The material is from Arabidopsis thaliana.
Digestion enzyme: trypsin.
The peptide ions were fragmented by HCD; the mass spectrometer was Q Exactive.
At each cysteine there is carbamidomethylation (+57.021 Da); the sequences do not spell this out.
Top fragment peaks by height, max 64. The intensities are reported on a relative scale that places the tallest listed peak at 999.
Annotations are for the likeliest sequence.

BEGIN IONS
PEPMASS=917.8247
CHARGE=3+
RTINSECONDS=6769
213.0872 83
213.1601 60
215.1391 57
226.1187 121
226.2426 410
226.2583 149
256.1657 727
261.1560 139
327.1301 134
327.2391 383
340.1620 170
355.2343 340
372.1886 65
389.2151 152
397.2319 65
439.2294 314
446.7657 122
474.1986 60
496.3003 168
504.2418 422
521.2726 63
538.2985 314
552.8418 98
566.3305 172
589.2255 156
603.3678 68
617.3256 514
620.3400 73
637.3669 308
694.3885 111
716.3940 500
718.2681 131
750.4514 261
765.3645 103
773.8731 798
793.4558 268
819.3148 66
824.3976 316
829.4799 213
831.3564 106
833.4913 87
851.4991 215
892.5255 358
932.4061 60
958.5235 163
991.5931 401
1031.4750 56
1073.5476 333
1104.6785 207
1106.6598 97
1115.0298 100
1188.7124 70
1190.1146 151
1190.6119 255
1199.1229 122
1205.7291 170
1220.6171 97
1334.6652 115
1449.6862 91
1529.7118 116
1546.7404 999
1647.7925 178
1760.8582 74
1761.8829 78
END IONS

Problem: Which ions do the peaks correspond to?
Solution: 213.0872 internal PD, 213.1601 internal VL, 215.1391 internal LT, 226.1187 internal PQ, 256.1657 b(3), 261.1560 y(2), 327.1301 internal PDN, 327.2391 a(4), 340.1620 internal PQN, 355.2343 b(4), 372.1886 y(3)-NH3, 389.2151 y(3), 439.2294 internal VPQN, 474.1986 internal PDNF, 504.2418 y(4), 538.2985 internal PQNVV, 589.2255 internal PDNFD, 617.3256 y(5), 637.3669 internal PQNVVV, 694.3885 b(7), 716.3940 y(6), 718.2681 internal PDNFDE, 765.3645 y(13)-NH3++, 773.8731 y(13)++, 793.4558 b(8), 824.3976 y(14)++, 829.4799 y(7), 892.5255 b(9), 958.5235 y(8), 991.5931 b(10), 1073.5476 y(9), 1104.6785 b(11), 1190.1146 y(21)-H2O++, 1190.6119 y(21)-NH3++, 1199.1229 y(21)++, 1205.7291 b(12), 1220.6171 y(10), 1334.6652 y(11), 1449.6862 y(12), 1529.7118 y(13)-NH3, 1546.7404 y(13), 1647.7925 y(14), 1760.8582 y(15)

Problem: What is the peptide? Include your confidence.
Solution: {"LAAVPQNVVVLTPDNFDEIVLDQNK": "confident, 99%"}

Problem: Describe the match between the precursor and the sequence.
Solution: Expected m/z 917.8236; deviation +1.2 ppm.